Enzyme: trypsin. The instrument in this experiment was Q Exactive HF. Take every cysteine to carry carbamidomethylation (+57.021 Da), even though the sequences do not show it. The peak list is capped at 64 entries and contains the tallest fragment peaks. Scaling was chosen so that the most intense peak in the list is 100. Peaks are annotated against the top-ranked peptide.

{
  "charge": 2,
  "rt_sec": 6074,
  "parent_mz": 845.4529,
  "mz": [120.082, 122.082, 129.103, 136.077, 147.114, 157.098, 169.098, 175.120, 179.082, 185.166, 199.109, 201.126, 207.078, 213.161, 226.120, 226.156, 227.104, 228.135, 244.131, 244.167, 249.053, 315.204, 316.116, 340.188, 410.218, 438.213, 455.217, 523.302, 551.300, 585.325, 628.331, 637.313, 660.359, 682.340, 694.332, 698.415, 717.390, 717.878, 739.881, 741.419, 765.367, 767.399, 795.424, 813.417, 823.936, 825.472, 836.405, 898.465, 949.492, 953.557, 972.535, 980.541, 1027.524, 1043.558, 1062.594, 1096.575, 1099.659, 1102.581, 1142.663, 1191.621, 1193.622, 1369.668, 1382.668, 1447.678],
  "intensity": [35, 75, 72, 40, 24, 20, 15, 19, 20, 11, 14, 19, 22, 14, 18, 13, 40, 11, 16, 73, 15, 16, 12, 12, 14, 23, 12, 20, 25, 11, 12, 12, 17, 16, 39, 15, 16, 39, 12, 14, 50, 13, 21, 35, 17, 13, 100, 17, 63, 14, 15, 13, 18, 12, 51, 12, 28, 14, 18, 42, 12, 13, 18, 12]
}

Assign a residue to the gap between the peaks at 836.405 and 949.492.
Here the gap is 113.087, a match for leucine or isoleucine (L/I) with its residue mass of 113.084.

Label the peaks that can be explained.
120.08 (imm(F)) | 129.10 (a1) | 157.10 (b1) | 175.12 (y1) | 628.33 (b5) | 637.31 (y5) | 660.36 (y12(2+)) | 694.33 (y6) | 717.88 (y13(2+)) | 741.42 (b6) | 765.37 (y7) | 836.41 (y8) | 949.49 (y9) | 1191.62 (y11)

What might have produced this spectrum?
1. [Carbamyl]-LVDKELIAAGFSNNR (good)

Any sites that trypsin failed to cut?
The peptide has 1, after K4.

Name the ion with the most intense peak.
You are looking at y8 at m/z 836.405, which corresponds to the last 8 residues (AAGFSNNR), charge 1+.

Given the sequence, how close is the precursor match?
Theoretical m/z = 845.4496, thus error = +3.9 ppm.